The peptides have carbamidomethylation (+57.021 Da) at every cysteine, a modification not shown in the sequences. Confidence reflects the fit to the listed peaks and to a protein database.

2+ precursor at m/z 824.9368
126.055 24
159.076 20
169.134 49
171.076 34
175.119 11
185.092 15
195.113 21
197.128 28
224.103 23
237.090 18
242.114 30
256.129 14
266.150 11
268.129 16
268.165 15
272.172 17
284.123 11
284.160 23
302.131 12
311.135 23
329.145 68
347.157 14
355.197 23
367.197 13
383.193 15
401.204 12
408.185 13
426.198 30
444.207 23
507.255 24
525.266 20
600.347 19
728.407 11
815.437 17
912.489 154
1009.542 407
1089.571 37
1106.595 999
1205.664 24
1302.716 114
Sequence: ASTSPVPPPSQGGTLPR [99%]
Mods: none
Chemical formula: C71H117N21O24
Theoretical neutral mass: 1647.8580 Da
Bonds covered: 11 of 16
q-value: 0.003
Stretches of unproven order: A1-S2, T3-S4, G12-L15
Peak labels: 175.12 (y1), 272.17 (y2), 600.35 (y6), 728.41 (y7), 815.44 (y8), 912.49 (y9), 1009.54 (y10), 1106.60 (y11), 1205.66 (y12), 1302.72 (y13), 159.08 (b2), 347.16 (b4), 444.21 (b5), 1089.57 (y11-NH3), 242.11 (b3-H2O), 329.15 (b4-H2O), 426.20 (b5-H2O), 525.27 (b6-H2O), 169.13 (internal PV-CO), 185.09 (internal SP), 195.11 (internal PP), 197.13 (internal PV), 266.15 (internal SPV-H2O), 284.16 (internal SPV), 507.26 (internal PPPSQ)

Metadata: Organisms in this study: Spodoptera frugiperda and Trichoplusia ni. Sample conditions: strain: Sf21; material: cells; extract: tryptic peptides, high pH reversed-phase prefractionated; method: MaxQuant Andromeda peak list, HCD FTMS. Cleavage enzyme: trypsin. Charge deconvolution was applied to those fragments whose charge was readable.